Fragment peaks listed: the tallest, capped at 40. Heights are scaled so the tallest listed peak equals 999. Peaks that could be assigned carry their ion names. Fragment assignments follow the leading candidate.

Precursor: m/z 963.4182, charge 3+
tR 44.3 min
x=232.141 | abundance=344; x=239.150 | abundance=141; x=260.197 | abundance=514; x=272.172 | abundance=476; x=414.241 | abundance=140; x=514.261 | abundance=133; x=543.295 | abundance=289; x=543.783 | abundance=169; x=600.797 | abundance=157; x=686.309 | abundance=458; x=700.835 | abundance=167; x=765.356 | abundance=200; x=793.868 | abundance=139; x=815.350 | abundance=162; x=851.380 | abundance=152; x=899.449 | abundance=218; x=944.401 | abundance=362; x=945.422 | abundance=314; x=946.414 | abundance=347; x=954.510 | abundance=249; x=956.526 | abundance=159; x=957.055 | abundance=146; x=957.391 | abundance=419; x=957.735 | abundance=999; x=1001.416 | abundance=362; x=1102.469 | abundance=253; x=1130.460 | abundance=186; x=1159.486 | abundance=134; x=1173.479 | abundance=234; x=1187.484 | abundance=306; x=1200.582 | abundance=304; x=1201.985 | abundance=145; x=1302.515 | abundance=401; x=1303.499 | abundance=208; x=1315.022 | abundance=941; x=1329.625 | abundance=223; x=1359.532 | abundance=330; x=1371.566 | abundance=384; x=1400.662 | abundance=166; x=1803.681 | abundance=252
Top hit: no confident match
Precursor neutral mass: 2887.233 Da

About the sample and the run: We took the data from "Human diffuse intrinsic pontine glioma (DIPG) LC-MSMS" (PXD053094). The specimen is from Homo sapiens. Sample details: material: anti-Flag immunoprecipitate from whole-cell lysate; extract: Flag affinity pull-down, SDS-PAGE gel bands. Enzyme used for proteolysis: trypsin. Instrument: Q Exactive HF (fragmentation by HCD).